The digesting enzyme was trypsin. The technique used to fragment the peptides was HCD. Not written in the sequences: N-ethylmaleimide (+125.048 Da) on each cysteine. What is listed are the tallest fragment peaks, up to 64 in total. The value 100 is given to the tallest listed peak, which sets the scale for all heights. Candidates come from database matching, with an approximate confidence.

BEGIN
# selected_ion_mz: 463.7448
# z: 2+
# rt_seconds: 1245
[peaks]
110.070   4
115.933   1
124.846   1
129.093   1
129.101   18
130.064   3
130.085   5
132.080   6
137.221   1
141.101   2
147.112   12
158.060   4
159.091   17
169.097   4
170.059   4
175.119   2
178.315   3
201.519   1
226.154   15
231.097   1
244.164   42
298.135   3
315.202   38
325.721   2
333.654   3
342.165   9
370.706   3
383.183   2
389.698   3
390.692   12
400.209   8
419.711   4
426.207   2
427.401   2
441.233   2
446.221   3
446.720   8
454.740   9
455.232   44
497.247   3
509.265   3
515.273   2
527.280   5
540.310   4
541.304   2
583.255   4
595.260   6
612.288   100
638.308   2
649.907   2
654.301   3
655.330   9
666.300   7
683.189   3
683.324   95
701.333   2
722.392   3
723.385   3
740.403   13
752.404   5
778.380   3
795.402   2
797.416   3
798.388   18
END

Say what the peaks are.
147.112 [y1 +K]; 244.164 [y2 +P]; 315.202 [y3 +A]; 527.280 [y5 +PD]; 740.403 [y7 +GR]; 370.706 [y7^2]; 400.209 [b3 +WGR]; 612.288 [b5 +PD]; 683.324 [b6 +A]; 342.165 [b6^2]; 390.692 [b7^2 +P]; 129.101 [y1-H2O]; 130.085 [y1-NH3]; 226.154 [y2-H2O]; 509.265 [y5-H2O]; 722.392 [y7-H2O]; 383.183 [b3-NH3]; 595.260 [b5-NH3]; 298.135 [b5-NH3^2]; 666.300 [b6-NH3]; 333.654 [b6-NH3^2]; 655.330 [a6]; 454.740 [precursor-H2O^2]; 455.232 [precursor-NH3^2]; 141.101 [internal AP-CO]; 169.097 [internal AP]; 426.207 [internal GRPD]; 159.091 [imm(W)]

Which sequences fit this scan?
WGRPDAPK
Assignment confidence: almost certain, 99%
Alternative assignments: n/a

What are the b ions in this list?
b3, b5, b6 and b7.

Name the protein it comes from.
DNA polymerase (RHTO0S_04e00232g, A0A061AWH2, Rhodotorula toruloides), residues 113 to 120 (other genes whose proteins hold it: 1).

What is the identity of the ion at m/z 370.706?
m/z 370.706 is identified as y7^2, representing the last 7 residues (GRPDAPK), charge 2+.